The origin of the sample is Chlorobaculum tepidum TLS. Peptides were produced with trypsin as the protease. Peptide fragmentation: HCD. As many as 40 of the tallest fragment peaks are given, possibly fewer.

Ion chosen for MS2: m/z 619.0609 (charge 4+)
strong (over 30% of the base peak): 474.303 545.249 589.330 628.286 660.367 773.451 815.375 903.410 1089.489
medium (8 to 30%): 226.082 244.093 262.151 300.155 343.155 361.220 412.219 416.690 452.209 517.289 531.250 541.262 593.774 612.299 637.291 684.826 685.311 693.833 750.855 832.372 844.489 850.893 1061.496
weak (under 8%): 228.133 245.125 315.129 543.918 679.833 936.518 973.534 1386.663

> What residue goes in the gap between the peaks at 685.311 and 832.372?
Peak-to-peak difference 147.061; matches phenylalanine (F), residue mass 147.068.

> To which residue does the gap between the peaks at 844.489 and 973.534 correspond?
gap=129.045; residue=glutamate (E); residue mass=129.043

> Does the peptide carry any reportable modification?
None.

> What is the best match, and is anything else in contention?
ERDFHFAWPSLNEALADLVSR
Confidence in the match: 99%

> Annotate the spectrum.
NE-H2O internal (226.082); LN internal (228.133); NE internal (244.093); y(2)-NH3 (245.125); y(2) (262.151); LAD internal (300.155); NEA internal (315.129); b(5)++ (343.155); y(3) (361.220); PSLN internal (412.219); b(6)++ (416.690); b(7)++ (452.209); y(4) (474.303); PSLNE internal (541.262); b(13)+++ (543.918); b(8)++ (545.249); y(5) (589.330); b(9)++ (593.774); PSLNEA internal (612.299); b(10)-H2O++ (628.286); b(10)++ (637.291); y(6) (660.367); b(11)-H2O++ (684.826); b(5) (685.311); b(11)++ (693.833); b(12)++ (750.855); y(7) (773.451); b(13)++ (815.375); b(6) (832.372); y(8) (844.489); b(14)++ (850.893); b(7) (903.410); y(9) (973.534); a(8) (1061.496); b(8) (1089.489); b(11) (1386.663)